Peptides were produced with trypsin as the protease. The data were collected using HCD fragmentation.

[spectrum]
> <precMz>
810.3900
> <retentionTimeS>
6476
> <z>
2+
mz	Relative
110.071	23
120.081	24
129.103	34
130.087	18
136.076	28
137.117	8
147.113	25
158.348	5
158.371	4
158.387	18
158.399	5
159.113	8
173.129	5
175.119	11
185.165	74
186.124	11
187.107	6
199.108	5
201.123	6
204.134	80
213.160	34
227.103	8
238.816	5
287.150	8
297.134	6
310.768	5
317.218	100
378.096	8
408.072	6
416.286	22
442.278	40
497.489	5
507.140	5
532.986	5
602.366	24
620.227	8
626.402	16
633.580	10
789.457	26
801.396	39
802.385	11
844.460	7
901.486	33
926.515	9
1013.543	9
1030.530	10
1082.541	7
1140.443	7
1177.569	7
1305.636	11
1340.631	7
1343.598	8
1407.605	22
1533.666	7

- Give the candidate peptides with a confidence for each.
  VLDDM[+15.9949]EGNQWVLGK
Assignment confidence: 0.99

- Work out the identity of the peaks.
  129.103: y1-H2O | 130.087: y1-NH3 | 147.113: y1 | 185.165: a2 | 186.124: y2-H2O | 187.107: y2-NH3 | 204.134: y2 | 213.160: b2 | 317.218: y3 | 378.096: internal DDM[+15.9949] | 416.286: y4 | 507.140: internal DDM[+15.9949]E | 602.366: y5 | 844.460: y7 | 901.486: y8 | 1030.530: y9 | 1177.569: y10 | 1407.605: y12

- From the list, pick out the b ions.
  b2.